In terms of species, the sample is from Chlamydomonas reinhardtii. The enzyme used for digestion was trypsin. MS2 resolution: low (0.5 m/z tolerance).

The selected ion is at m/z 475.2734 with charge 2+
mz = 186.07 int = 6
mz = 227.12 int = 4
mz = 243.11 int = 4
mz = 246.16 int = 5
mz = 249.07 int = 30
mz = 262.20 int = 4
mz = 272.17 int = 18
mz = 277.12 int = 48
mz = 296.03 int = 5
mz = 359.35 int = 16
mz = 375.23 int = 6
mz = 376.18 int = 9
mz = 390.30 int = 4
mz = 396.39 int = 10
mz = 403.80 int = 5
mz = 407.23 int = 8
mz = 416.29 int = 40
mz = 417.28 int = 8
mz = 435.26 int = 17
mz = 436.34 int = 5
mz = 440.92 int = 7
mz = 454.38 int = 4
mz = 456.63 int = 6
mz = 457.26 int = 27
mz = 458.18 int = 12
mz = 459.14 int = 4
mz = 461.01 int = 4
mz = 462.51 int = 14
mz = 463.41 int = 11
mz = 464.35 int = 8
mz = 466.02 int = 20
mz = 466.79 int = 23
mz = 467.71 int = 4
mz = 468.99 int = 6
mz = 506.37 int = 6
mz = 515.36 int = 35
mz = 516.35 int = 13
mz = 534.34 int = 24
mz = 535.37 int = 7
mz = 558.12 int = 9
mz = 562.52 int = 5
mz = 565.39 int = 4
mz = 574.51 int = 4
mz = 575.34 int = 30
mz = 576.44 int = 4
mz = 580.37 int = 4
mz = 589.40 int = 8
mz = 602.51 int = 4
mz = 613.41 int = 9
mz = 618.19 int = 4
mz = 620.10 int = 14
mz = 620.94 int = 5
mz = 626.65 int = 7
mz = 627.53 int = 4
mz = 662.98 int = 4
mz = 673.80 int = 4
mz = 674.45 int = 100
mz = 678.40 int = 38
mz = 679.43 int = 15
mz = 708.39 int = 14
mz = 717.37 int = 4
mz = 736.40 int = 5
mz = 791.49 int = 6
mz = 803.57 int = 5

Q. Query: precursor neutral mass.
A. Using (m/z − 1.00728) × 2, the mass is 948.532 Da.

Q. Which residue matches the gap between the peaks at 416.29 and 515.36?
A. Subtraction gives 99.07, which matches the residue mass of valine (V) (99.07).

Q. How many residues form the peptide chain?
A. The peptide has 9 residues.

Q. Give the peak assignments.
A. 246.16: y_2 +AR | 359.35: y_3 +L | 416.29: y_4 +G | 515.36: y_5 +V | 678.40: y_6 +Y | 791.49: y_7 +L | 396.39: y_7(2+) | 272.17: b_3 +TGL | 435.26: b_4 +Y | 534.34: b_5 +V | 407.23: a_4 | 506.37: a_5 | 436.34: b_4 13C | 535.37: b_5 13C | 679.43: y_6 13C

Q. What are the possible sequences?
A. TGLYVGLAR
Conf.: 99%
Other possibilities: none in contention

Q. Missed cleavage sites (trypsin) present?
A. No.

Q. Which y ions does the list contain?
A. y2, y3, y4, y5, y6 and y7.